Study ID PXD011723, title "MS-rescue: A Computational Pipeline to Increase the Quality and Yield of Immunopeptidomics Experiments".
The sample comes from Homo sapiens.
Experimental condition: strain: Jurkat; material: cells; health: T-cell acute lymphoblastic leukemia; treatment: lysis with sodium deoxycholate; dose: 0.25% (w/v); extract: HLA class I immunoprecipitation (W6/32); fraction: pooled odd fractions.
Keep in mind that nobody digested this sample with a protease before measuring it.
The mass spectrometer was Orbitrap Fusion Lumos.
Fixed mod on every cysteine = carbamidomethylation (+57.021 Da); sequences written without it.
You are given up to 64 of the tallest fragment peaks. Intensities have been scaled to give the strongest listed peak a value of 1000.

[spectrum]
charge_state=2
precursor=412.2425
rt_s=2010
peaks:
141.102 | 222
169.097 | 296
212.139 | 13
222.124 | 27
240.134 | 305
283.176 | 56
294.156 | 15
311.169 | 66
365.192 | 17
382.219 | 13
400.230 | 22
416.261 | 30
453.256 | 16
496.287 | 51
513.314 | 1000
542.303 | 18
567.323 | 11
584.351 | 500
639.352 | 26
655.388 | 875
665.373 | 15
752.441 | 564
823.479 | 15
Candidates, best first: {"APAAPGARL": "65%", "APAAPRLQ": "15%", "APAAPGRAL": "10%"}
The evidence is split between these peptides.
Observed mass: 822.470 Da
Peaks accounted for, assuming the first: 416.261 y4, 513.314 y5, 584.351 y6, 655.388 y7, 752.441 y8, 169.097 b2, 240.134 b3, 311.169 b4, 496.287 y5-NH3, 567.323 y6-NH3, 222.124 b3-H2O, 141.102 a2, 212.139 a3, 283.176 a4, 823.479 p, 382.219 int(PGAR)